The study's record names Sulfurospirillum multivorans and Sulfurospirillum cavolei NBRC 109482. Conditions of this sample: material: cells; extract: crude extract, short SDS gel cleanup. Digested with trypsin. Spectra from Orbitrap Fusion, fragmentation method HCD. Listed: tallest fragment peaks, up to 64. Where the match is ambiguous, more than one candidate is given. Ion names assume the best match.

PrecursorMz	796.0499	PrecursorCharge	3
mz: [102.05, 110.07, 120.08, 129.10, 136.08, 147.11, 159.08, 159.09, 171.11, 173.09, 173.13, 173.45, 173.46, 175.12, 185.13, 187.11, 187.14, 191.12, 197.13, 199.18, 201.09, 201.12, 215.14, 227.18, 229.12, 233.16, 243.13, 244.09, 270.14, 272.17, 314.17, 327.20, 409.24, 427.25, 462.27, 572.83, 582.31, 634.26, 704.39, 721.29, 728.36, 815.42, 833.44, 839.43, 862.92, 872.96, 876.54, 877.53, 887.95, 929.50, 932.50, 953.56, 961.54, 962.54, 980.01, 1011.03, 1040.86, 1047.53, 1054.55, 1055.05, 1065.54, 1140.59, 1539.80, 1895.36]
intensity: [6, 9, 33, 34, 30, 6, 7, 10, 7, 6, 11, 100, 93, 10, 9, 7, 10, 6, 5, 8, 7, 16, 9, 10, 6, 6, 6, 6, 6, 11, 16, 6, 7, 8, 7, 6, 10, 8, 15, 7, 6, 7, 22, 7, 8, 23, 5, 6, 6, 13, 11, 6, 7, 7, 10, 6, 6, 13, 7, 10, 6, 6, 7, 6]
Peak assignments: no assignments
Best hit: no peptide assigned
Measured neutral mass: 2385.128 Da